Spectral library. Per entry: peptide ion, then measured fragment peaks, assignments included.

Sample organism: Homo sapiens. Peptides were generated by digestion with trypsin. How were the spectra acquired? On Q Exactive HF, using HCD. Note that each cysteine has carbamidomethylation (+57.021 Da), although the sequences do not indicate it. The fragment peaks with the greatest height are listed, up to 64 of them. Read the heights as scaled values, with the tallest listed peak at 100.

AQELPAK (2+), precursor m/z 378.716
102.056 10 imm(E)
110.071 35
120.081 9
125.972 5
129.102 31 y1-H2O
130.086 19 y1-NH3
136.076 51
147.113 33 y1
153.476 6
169.097 7
175.119 24
183.077 14 b2-NH3
200.103 18 b2
216.248 100
217.136 10
218.149 8 y2
218.284 6
253.093 6
303.422 15
315.204 54 y3
403.234 6
428.287 6 y4
539.319 6 y5-H2O
557.330 16 y5
668.359 20 y6-NH3
Probability: 0.99

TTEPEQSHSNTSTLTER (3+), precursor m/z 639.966
102.055 10 imm(E)
112.076 5
129.102 6
130.087 17
133.043 12
141.066 7
147.113 10
157.097 7
159.113 100
174.087 9
175.107 19 a2
185.092 43 b2-H2O
187.108 43
202.082 20
203.104 18 b2
213.087 6
214.155 7
217.281 20
275.171 8
301.152 15
303.089 9
307.143 10
314.136 13 b3-H2O
353.144 7
373.119 14
385.217 7
386.203 10
388.181 7 y3-NH3
403.229 8
405.210 5 y3
422.172 5
474.268 35
501.176 7
529.584 7 y14^3
538.262 6
573.350 17
582.218 9
622.266 5
630.786 10
671.818 5 y12-H2O^2
672.320 7 y12-NH3^2
680.827 10 y12^2
704.375 20
706.369 7 y6
745.343 7 y13^2
750.321 7
778.330 14
784.870 5 y14-H2O^2
785.368 8 y14-NH3^2
793.876 65 y14^2
805.426 31
835.345 24
849.392 20 y15-H2O^2
858.398 7 y15^2
892.454 34
906.382 16
908.384 12
921.474 5 y8
979.487 25
1008.500 15 y9
1037.432 9
1076.507 10
1093.532 42
1145.546 10 y10
Probability: 0.99